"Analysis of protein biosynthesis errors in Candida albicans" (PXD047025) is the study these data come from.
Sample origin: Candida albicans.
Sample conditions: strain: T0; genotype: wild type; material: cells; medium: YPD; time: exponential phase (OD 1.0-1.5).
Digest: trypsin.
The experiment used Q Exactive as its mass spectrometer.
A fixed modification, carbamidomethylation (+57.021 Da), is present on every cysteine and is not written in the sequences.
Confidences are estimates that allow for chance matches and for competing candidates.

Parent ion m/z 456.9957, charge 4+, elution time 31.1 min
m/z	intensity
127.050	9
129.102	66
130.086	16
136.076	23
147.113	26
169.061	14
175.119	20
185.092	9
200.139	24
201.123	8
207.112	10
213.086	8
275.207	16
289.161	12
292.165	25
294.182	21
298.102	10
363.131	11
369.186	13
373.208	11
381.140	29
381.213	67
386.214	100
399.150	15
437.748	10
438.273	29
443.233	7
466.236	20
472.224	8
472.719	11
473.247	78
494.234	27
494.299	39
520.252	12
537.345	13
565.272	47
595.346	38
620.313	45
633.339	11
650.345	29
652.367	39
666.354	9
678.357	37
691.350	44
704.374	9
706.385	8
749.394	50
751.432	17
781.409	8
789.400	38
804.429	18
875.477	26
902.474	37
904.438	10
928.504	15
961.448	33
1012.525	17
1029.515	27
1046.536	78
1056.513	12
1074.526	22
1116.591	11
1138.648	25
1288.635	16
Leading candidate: GDGKREFNGLVDVYKK - 0.99
PTMs: none
Protein: ADP/ATP translocase (PET9, Q5A516)
Location: 147-162
Measured neutral mass: 1823.954 Da
Order not fixed by the main ion series: G1-N8
Peaks accounted for:
127.050	9	unknown
129.102	66	y1-H2O
130.086	16	y1-NH3
136.076	23	imm(Y)
147.113	26	y1
169.061	14	unknown
175.119	20	unknown
185.092	9	unknown
200.139	24	unknown
201.123	8	unknown
207.112	10	unknown
213.086	8	unknown
275.207	16	y2
289.161	12	unknown
292.165	25	unknown
294.182	21	unknown
298.102	10	unknown
363.131	11	unknown
369.186	13	unknown
373.208	11	unknown
381.140	29	unknown
381.213	67	unknown
386.214	100	unknown
399.150	15	unknown
437.748	10	unknown
438.273	29	y3
443.233	7	unknown
466.236	20	unknown
472.224	8	b9-H2O++
472.719	11	b9-NH3++
473.247	78	unknown
494.234	27	unknown
494.299	39	unknown
520.252	12	unknown
537.345	13	y4
565.272	47	unknown
595.346	38	unknown
620.313	45	unknown
633.339	11	unknown
650.345	29	unknown
652.367	39	y5
666.354	9	unknown
678.357	37	unknown
691.350	44	unknown
704.374	9	unknown
706.385	8	unknown
749.394	50	unknown
751.432	17	y6
781.409	8	unknown
789.400	38	unknown
804.429	18	unknown
875.477	26	y15-H2O++
902.474	37	unknown
904.438	10	b8
928.504	15	unknown
961.448	33	b9
1012.525	17	unknown
1029.515	27	unknown
1046.536	78	a10
1056.513	12	b10-H2O
1074.526	22	b10
1116.591	11	unknown
1138.648	25	unknown
1288.635	16	b12
Further peaks fit a co-eluting peptide: EGETLSFK, 2+, precursor 455.73. Ions: y2 294.182, y3 381.213, y4 494.299, y5 595.346, y7 781.409